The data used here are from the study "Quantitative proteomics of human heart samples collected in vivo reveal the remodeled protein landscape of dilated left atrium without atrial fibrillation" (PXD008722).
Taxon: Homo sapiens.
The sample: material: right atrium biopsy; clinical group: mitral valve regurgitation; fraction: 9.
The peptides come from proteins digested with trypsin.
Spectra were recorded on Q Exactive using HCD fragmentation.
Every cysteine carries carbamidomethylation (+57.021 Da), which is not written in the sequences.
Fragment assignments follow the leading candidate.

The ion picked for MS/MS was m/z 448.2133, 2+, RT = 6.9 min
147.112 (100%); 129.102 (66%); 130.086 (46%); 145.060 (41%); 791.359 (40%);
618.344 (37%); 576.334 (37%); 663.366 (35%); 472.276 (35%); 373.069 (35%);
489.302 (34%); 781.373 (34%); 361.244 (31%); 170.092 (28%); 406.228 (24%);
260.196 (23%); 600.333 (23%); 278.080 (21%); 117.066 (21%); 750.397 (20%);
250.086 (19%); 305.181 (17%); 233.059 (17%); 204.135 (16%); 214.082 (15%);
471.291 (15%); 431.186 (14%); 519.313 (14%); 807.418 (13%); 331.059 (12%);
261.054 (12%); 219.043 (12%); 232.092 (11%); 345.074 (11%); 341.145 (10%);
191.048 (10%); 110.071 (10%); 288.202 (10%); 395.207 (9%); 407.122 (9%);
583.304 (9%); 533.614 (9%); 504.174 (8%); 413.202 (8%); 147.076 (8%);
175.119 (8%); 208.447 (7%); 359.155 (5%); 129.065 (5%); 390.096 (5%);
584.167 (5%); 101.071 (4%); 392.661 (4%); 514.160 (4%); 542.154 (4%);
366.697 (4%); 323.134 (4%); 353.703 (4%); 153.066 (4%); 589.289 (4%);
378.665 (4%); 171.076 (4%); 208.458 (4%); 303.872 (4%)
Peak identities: {"y1": 147.112, "y2": 260.196, "y3": 361.244, "y4": 489.302, "y5": 618.344, "y6": 781.373, "b2": 278.080, "b3": 407.122, "y1-18": 129.102, "y1-17": 130.086, "y4-18": 471.291, "y4-17": 472.276, "y5-18": 600.333, "b2-17": 261.054, "b3-17": 390.096, "a2": 250.086, "int(EQT-18)": 341.145, "int(EQT)": 359.155, "immonium Q": 101.071}
Leading candidate: NM(diox)EQTIK
Chance of being right: 90%
Close rivals: n/a
Modifications: dioxidation on M2
Error: +0.4 ppm
Matched intensity: 47%
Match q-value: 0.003
Precursor neutral mass: 894.412 Da
Residues the ladder does not order: none